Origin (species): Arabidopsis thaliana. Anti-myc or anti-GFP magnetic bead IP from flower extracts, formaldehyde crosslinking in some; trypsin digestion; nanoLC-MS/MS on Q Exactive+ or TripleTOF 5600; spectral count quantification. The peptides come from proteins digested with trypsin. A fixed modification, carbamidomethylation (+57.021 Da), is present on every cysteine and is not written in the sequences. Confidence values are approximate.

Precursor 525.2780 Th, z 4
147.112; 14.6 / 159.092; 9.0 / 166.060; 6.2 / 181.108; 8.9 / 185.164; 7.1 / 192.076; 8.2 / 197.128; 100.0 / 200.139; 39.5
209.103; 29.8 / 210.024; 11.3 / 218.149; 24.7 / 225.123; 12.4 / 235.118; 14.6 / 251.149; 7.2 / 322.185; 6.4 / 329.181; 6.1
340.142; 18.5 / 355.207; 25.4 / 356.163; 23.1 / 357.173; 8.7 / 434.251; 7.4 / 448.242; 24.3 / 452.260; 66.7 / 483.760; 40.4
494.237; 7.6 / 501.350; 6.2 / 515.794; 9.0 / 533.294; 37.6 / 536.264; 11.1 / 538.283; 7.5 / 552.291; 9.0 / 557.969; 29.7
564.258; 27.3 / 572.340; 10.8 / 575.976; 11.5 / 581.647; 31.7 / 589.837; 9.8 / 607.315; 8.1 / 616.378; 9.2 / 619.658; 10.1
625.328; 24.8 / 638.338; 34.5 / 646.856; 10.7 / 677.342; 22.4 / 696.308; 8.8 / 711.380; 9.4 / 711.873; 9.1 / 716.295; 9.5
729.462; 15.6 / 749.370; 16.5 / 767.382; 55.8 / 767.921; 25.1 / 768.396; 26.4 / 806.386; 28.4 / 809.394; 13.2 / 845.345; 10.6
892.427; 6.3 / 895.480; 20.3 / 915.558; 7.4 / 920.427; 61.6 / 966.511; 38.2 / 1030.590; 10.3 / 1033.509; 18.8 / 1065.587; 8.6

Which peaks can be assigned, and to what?
147.112: y1, 159.092: imm W, 181.108: int(AH-CO), 197.128: a2, 200.139: y2-H2O, 209.103: int(AH), 218.149: y2, 225.123: b2, 235.118: int(PH), 251.149: int(HL), 322.185: int(AHL), 329.181: int(AKE), 340.142: int(MAH), 355.207: y3, 356.163: b3, 357.173: int(LEN), 434.251: y4-H2O, 448.242: y7^2, 452.260: y4, 483.760: y8^2, 494.237: int(HLEN), 533.294: y9^2, 536.264: a5, 557.969: y14^3, 564.258: b5, 581.647: y15^3, 589.837: y10^2, 625.328: y16^3, 638.338: y5, 646.856: y11^2, 677.342: b6, 711.380: y12^2, 749.370: y6-H2O, 767.382: y6, 767.921: y13^2, 806.386: b7, 892.427: a8, 895.480: y7, 920.427: b8, 966.511: y8, 1033.509: b9, 1065.587: y9

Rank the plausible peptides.
(-17.03)-QLMAHLENLVAKEWPHAK
Confidence in the match: 0.99
Other contenders: nothing close

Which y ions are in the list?
y1, y2, y3, y4, y5, y6, y7, y8, y9, y10, y11, y12, y13, y14, y15 and y16.

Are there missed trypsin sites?
Count: 1. Location: after K12.

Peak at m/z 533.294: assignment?
m/z 533.294 corresponds to y9^2, i.e. the last 9 residues (VAKEWPHAK), charge 2+.

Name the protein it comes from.
UTP:RNA uridylyltransferase 1 (URT1, O64642), residues 457 to 474; the same sequence is also encoded elsewhere (other genes: 3).